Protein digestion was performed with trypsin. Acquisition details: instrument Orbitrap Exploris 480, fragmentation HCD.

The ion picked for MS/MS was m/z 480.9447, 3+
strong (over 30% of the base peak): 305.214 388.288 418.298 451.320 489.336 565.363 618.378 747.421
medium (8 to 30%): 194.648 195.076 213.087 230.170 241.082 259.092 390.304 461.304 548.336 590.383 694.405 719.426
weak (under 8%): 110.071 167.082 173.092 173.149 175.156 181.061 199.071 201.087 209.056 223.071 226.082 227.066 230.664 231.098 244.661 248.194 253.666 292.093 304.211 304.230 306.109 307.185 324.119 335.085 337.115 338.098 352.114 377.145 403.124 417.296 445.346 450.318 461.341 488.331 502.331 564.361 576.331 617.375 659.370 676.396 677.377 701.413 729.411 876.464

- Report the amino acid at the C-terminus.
  Lysine, i.e. K.

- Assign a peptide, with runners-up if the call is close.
  [TMTpro]-LAEEENK[TMTpro] (0.99)

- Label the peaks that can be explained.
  [(173.09, "internal-AE-CO"), (201.09, "internal-AE"), (231.10, "internal-EE-CO"), (241.08, "internal-EE-H2O"), (259.09, "internal-EE"), (305.21, "intact tag"), (390.30, "a1"), (418.30, "b1"), (451.32, "y1"), (461.34, "a2"), (489.34, "b2"), (548.34, "y2-NH3"), (565.36, "y2"), (590.38, "a3"), (618.38, "b3"), (676.40, "y3-H2O"), (677.38, "y3-NH3"), (694.41, "y3"), (719.43, "a4"), (729.41, "b4-H2O"), (747.42, "b4"), (876.46, "b5")]

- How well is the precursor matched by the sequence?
  theoretical_mz=480.9445; error=+0.4 ppm.

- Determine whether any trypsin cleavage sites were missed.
  None were missed.

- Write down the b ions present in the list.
  b1, b2, b3, b4 and b5.